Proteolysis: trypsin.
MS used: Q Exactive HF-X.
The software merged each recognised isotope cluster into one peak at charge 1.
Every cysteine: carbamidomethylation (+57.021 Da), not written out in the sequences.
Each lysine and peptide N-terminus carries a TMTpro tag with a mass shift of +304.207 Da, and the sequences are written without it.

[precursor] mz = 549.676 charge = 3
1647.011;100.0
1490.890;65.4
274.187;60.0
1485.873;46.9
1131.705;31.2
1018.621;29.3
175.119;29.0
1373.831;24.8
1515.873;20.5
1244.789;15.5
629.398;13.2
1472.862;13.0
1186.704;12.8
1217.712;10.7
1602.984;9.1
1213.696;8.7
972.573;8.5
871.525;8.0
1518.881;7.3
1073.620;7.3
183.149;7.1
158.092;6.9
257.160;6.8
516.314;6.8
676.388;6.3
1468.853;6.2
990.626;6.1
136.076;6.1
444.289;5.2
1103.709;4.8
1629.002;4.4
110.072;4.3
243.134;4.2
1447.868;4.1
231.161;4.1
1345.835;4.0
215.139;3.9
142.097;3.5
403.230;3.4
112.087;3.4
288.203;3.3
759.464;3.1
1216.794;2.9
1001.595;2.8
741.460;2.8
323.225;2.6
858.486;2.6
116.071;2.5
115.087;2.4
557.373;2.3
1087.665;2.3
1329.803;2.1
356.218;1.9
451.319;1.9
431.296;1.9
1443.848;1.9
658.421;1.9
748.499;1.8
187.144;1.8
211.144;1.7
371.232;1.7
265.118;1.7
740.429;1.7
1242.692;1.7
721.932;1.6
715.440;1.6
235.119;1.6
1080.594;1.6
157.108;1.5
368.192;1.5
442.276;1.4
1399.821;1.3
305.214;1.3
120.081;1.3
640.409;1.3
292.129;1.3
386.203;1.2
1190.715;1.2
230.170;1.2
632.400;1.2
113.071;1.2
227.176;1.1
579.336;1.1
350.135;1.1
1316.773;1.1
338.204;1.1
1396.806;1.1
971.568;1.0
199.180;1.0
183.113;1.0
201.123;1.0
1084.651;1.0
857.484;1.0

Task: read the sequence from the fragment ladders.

Since the precursor at m/z 549.676 has charge 3+, its neutral mass is 1646.006 Da.

We read the y series from the C-terminus, starting from water plus a proton (19.018):
y1 175.119: +156.101 = R
y2 274.187: +99.068 = V
y3 403.230: +129.043 = E
y4 516.314: +113.084 = L/I
y5 629.398: +113.084 = L/I
y7 871.525: +242.127 = a gap that could be E + L/I
y8 972.573: +101.048 = T
y9 1073.620: +101.047 = T
y10 1186.704: +113.084 = L/I
Gap from the last y ion to MH+: 460.31 = R with the terminal +304.21

b fragments, read from the N-terminus, starting with one proton (1.007):
b ion 1018.621: +1017.614 = an unresolved gap
b ion 1131.705: +113.084 = L/I
b ion 1244.789: +113.084 = L/I
b ion 1373.831: +129.042 = E
End of the b ladder to MH+ - H2O: 255.17 = a gap that could be R + V

Result: RLTT[gap 242.127]LLEVR, incomplete where a mass is shown. I and L are not distinguished.

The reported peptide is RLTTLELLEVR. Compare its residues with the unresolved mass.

LE accounts for the 242.127 gap (calc. 242.127).
Its calculated mass is 1646.005 Da, and the precursor gives 1646.006.

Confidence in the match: confident, 99%
Fragment assignments: 112.087 -> immonium R-NH3 | 157.108 -> y1-H2O | 158.092 -> y1-NH3 | 175.119 -> y1 | 231.161 -> b1++ | 257.160 -> y2-NH3 | 274.187 -> y2 | 305.214 -> whole tag | 356.218 -> int(LEL) | 386.203 -> y3-NH3 | 403.230 -> y3 | 516.314 -> y4 | 557.373 -> b2-NH3 | 629.398 -> y5 | 658.421 -> b3-NH3 | 740.429 -> y6-H2O | 759.464 -> b4-NH3 | 871.525 -> y7 | 972.573 -> y8 | 990.626 -> a6 | 1001.595 -> b6-NH3 | 1018.621 -> b6 | 1073.620 -> y9 | 1103.709 -> a7 | 1131.705 -> b7 | 1186.704 -> y10 | 1216.794 -> a8 | 1244.789 -> b8 | 1345.835 -> a9 | 1373.831 -> b9 | 1647.011 -> precursor